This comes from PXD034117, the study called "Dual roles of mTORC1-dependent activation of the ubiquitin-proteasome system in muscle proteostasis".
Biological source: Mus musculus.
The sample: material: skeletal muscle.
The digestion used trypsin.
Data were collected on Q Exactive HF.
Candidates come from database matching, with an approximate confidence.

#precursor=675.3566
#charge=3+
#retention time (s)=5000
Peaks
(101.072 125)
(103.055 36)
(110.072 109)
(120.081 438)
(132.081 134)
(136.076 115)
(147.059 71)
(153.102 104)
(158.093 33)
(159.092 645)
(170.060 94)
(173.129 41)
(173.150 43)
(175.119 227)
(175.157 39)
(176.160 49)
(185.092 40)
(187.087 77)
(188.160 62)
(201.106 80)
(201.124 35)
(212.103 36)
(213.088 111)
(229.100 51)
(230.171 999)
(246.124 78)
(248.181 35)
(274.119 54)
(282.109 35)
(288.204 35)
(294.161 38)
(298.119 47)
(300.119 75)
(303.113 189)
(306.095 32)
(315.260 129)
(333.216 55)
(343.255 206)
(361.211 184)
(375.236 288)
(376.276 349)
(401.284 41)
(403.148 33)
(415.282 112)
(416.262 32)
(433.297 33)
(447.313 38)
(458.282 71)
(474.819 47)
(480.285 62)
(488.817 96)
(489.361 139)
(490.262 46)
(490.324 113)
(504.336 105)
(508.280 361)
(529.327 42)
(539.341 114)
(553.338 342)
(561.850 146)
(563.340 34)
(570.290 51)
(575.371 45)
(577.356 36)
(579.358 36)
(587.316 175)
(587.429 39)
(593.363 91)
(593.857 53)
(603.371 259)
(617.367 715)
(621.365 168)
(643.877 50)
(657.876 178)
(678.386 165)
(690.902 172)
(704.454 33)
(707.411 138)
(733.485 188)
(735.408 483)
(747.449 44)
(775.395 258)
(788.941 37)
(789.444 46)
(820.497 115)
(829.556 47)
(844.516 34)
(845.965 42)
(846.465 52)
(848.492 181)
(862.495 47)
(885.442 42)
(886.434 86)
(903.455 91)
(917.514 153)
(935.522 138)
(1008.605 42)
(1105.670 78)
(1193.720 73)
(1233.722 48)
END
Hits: {"[TMT6plex]-MFIGGLSWQTSPDSLR": 0.99}
Elemental formula: C88[13C]4H143N22[15N]O26S
Precursor error: +3.9 ppm
Intensity explained: 48%
Bonds covered: 14 of 15
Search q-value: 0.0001
Measured neutral mass: 2023.048 Da
Peak identities:
230.171,whole tag
159.092,W immonium
735.408,b5
120.081,F immonium
508.280,b2
375.236,y3
775.395,y7
175.119,y1
361.211,b1
848.492,b6
587.316,y5
621.365,b3
678.386,b4
917.514,b7-H2O
935.522,b7
707.411,a5
101.072,Q immonium
820.497,a6
903.455,y8
886.434,y8-NH3
300.119,int(SPD)
480.285,a2
333.216,a1
570.290,y5-NH3
490.262,y4
885.442,y8-H2O
294.161,y5^2
282.109,int(SPD-H2O)
288.204,y2
158.093,y1-NH3